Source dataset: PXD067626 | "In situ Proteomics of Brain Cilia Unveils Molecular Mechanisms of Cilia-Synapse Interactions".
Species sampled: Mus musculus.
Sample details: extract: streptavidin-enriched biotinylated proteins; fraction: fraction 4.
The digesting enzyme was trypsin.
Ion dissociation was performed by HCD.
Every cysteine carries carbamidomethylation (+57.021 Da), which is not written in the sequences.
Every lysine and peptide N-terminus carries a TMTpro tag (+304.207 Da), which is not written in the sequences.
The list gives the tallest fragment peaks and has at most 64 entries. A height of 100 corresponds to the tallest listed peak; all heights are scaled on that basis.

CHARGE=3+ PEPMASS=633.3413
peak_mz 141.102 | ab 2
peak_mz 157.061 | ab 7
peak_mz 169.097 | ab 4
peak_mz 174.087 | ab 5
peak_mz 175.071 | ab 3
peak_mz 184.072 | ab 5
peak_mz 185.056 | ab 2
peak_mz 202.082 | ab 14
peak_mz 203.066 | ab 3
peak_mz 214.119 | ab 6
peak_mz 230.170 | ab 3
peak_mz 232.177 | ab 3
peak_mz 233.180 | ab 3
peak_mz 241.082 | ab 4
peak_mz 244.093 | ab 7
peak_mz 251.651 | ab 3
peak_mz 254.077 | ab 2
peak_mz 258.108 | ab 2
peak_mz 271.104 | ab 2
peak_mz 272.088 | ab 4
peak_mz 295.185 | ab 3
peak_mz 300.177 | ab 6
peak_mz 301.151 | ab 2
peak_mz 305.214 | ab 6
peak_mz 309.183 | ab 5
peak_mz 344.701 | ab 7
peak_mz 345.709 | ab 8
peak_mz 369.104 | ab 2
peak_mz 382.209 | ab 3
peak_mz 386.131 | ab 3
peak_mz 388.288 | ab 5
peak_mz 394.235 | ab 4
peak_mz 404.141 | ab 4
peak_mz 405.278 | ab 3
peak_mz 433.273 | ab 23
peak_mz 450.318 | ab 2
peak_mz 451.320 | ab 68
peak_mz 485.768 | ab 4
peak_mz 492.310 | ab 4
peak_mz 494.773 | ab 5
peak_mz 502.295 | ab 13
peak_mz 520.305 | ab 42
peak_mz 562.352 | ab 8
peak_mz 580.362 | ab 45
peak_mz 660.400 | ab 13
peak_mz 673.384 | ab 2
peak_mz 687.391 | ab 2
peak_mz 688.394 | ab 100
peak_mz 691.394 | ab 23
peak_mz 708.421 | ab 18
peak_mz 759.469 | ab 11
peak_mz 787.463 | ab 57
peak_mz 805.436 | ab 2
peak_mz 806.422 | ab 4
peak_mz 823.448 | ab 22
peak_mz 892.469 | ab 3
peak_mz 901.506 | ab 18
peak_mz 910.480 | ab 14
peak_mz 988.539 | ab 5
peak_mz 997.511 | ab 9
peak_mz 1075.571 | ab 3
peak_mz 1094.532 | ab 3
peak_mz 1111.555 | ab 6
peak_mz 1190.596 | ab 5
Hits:
1. QSPAVNSSDQEK (almost certain, 99%)
Elemental formula: C67[13C]14H134N18[15N]4O29 | Precursor error: -0.9 ppm | Explained intensity: 89% | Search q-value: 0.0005 | Source protein: RAB11-binding protein RELCH (Relch, Q148V7) | Position in protein: 421-432 | Protein's organism: Mus musculus | Residues the ladder does not order: P3-A4
Matched peaks: 451.320 is y1 +K | 580.362 is y2 +E | 708.421 is y3 +Q | 823.448 is y4 +D | 910.480 is y5 +S | 997.511 is y6 +S | 1111.555 is y7 +N | 433.273 is b1 +Q | 520.305 is b2 +S | 688.394 is b4 +PA | 787.463 is b5 +V | 901.506 is b6 +N | 988.539 is b7 +S | 1075.571 is b8 +S | 1190.596 is b9 +D | 562.352 is y2-H2O | 691.394 is y3-NH3 | 345.709 is y3-H2O++ | 805.436 is y4-H2O | 806.422 is y4-NH3 | 892.469 is y5-H2O | 1094.532 is y7-NH3 | 502.295 is b2-H2O | 405.278 is a1 | 492.310 is a2 | 660.400 is a4 | 759.469 is a5 | 141.102 is int PA-CO | 157.061 is int SS-H2O | 169.097 is int PA | 174.087 is int NS-CO | 175.071 is int SS | 184.072 is int NS-H2O | 185.056 is int SD-H2O | 202.082 is int NS | 203.066 is int SD | 214.119 is int VN | 244.093 is int DQ | 258.108 is int QE | 301.151 is int VNS | 382.209 is int PAVN | 404.141 is int NSSD | 305.214 is cleaved tag